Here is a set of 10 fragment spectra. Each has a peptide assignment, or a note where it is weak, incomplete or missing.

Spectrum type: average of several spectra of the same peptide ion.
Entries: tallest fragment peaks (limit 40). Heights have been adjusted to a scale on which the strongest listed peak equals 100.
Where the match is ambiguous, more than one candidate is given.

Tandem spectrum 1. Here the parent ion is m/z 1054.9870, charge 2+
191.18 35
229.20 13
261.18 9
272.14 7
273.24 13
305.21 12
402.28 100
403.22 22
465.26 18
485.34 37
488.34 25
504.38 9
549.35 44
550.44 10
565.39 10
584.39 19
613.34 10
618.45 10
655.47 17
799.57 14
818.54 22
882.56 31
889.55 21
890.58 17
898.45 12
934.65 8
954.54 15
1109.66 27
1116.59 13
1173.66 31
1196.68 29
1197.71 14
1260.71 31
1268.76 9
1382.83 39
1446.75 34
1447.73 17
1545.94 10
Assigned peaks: 191.18 = a2, 305.21 = y3, 402.28 = y4, 403.22 = y4 13C, 549.35 = y5, 550.44 = y5 13C, 882.56 = y8, 1116.59 = y10, 1173.66 = y11, 1260.71 = y12, 1446.75 = y14, 1447.73 = y14 13C, 1545.94 = y15
Possible peptides:
#1 AFVDMVDASGYAYAVM(ox)PSAK: probable
Mods: oxidation on M16

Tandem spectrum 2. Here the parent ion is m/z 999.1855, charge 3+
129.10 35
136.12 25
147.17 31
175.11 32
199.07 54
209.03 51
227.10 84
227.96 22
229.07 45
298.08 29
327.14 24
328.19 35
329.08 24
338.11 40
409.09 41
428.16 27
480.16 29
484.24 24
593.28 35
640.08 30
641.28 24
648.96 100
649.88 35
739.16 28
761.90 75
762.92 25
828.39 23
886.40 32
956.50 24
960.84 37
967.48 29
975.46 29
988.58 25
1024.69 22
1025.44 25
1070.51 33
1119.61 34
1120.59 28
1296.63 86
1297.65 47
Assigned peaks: 136.12 = Y immonium, 175.11 = y1, 209.03 = b2, 338.11 = b3, 409.09 = b4, 480.16 = b5, 593.28 = b6, 828.39 = y8, 956.50 = y9, 960.84 = y18++, 975.46 = y27+++, 1024.69 = y19++, 1119.61 = y10, 1120.59 = y10 13C
Possible peptides:
#1 AHEAAIQQVKPGNQM(ox)SAVYQAAVAVIER: probable
Mods: oxidation on M15 | Source protein: FACT complex subunit SPT16 (SPT16, Q8H6B1) | Organism: Zea mays

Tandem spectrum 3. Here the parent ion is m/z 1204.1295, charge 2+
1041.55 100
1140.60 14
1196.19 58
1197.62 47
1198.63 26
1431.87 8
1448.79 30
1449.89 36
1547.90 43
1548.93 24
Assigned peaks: 1041.55 = y10, 1140.60 = y11, 1197.62 = y12, 1198.63 = y12 13C, 1448.79 = y14, 1547.90 = y15, 1548.93 = y15 13C
Possible peptides:
#1 EWGLFQVVNHGVPSAAVAELQR: possible

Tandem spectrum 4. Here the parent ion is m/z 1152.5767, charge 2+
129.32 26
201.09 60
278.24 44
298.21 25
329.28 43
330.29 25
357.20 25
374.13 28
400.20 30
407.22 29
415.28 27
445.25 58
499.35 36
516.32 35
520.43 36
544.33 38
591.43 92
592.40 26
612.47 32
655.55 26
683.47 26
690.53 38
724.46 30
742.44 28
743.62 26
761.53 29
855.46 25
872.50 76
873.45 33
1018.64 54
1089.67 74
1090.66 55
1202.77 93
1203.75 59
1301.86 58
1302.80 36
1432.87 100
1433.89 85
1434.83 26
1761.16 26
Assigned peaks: 129.32 = y1-H2O, 201.09 = b2, 278.24 = y2, 407.22 = y3, 445.25 = b4, 516.32 = a5, 520.43 = y4, 544.33 = b5, 591.43 = y5, 592.40 = y5 13C, 690.53 = y6, 742.44 = b7-NH3, 761.53 = y7, 855.46 = b8-NH3, 872.50 = b8, 873.45 = b8 13C, 1018.64 = y9, 1089.67 = y10, 1090.66 = y10 13C, 1202.77 = y11, 1203.75 = y11 13C, 1301.86 = y12, 1302.80 = y12 13C, 1432.87 = y13, 1433.89 = y13 13C, 1761.16 = y16
Possible peptides:
#1 AEEDVTNIMVLAEQAVALEMK: confident
Mods: none

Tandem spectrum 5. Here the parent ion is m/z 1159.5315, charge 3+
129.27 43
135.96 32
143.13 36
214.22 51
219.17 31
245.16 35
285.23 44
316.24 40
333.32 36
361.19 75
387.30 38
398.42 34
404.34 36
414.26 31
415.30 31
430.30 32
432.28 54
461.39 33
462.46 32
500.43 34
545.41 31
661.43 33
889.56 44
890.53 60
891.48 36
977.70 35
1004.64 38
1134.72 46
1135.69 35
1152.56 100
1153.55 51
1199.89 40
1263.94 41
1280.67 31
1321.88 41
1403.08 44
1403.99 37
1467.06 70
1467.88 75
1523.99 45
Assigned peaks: 129.27 = y1-H2O, 135.96 = Y immonium, 143.13 = b2, 214.22 = b3, 285.23 = y2-H2O, 361.19 = b4, 404.34 = y3, 414.26 = b5-H2O, 432.28 = b5, 461.39 = y4, 545.41 = b6, 661.43 = y6, 889.56 = y8, 977.70 = y18++, 1004.64 = y9, 1263.94 = y24++, 1280.67 = y11, 1403.08 = y26++, 1467.06 = y28++
Possible peptides:
#1 AAAFALGAYDEGASLDVGSLDSDFEN(deam)PMAEGTRK: probable
Mods: deamidation on N26

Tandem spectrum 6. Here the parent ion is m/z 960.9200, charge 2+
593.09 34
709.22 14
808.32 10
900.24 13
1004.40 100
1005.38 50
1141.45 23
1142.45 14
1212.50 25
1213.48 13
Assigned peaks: 593.09 = b5-NH3, 709.22 = b6 or y6, 808.32 = y7, 900.24 = b8-NH3, 1004.40 = y9, 1005.38 = y9 13C, 1141.45 = y10, 1142.45 = y10 13C, 1212.50 = y11 or b11
Possible peptides:
#1 C(cam)DYNGVAHPVVC(cam)TESGR: probable
Mods: carbamidomethylation on C1 and carbamidomethylation on C12

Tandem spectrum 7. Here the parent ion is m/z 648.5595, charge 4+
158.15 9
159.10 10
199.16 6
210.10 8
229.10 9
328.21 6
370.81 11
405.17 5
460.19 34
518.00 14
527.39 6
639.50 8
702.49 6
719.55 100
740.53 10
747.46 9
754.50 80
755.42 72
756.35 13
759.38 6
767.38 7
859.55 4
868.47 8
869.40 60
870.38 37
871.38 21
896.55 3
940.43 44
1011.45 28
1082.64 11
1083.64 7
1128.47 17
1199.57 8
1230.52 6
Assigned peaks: 158.15 = y1-NH3, 328.21 = y3-NH3, 370.81 = b7-H2O++, 460.19 = y4, 518.00 = b9++, 719.55 = b13++, 754.50 = y6, 869.40 = y7, 870.38 = y7 13C, 940.43 = y8, 1011.45 = y9, 1082.64 = y10, 1083.64 = y10 13C
Possible peptides:
#1 AHTPTIHLYSSN(deam)DAAAADFFDLGR: probable
Mods: deamidation on N12

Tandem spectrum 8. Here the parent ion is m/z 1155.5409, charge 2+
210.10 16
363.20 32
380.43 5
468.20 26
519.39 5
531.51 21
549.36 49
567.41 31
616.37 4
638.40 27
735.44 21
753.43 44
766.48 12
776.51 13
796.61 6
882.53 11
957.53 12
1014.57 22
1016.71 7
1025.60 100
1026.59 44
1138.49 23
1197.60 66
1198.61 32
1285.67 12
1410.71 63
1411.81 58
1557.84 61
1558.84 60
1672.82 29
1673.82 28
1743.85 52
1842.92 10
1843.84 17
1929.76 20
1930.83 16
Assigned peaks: 363.20 = b4-H2O, 468.20 = b5, 549.36 = b6-H2O, 567.41 = b6, 638.40 = b7, 735.44 = b8-H2O, 753.43 = b8, 766.48 = y7, 882.53 = b9-H2O, 957.53 = b10, 1014.57 = b11, 1025.60 = y10, 1026.59 = y10 13C, 1197.60 = y12, 1198.61 = y12 13C, 1285.67 = b14, 1410.71 = y15, 1411.81 = y15 13C, 1557.84 = y16, 1558.84 = y16 13C, 1672.82 = y17, 1673.82 = y17 13C, 1743.85 = y18, 1842.92 = y19, 1929.76 = y20, 1930.83 = y20 13C
Possible peptides:
#1 AHTASVADFGGVGDGTTSNTAAFR: probable
Mods: none

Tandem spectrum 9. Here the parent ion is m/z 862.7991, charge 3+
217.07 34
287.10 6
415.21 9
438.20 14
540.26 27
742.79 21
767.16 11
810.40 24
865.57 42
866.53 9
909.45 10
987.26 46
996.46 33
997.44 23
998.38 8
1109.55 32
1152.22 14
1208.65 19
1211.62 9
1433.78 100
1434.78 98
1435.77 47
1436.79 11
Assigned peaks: 767.16 = y13++, 810.40 = y6, 865.57 = y15++, 909.45 = y7, 987.26 = y17++, 996.46 = y8, 997.44 = y8 13C, 1109.55 = y9, 1152.22 = y21++, 1208.65 = y10
Possible peptides:
#1 AVINSGAPFPVVPQ(deam)VISVNPTHWR: likely
#2 AVIN(deam)SGAPFPVVPQVISVNPTHWR: unlikely
The site of the modification is ambiguous.

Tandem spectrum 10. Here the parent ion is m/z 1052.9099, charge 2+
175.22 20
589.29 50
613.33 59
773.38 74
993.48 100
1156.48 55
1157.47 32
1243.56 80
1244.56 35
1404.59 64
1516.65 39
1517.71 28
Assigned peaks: 589.29 = b4, 613.33 = y5, 773.38 = y6, 993.48 = y8, 1156.48 = y9, 1157.47 = y9 13C, 1243.56 = y10, 1244.56 = y10 13C, 1516.65 = y12, 1517.71 = y12 13C
Possible peptides:
#1 DYYFIC(cam)SYGYC(cam)YN(deam)GMK: probable
Mods: carbamidomethylation on C6, carbamidomethylation on C11 and deamidation on N13

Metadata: organism=Zea mays. Dissociation method: HCD. Fragment tolerance: 0.5 m/z.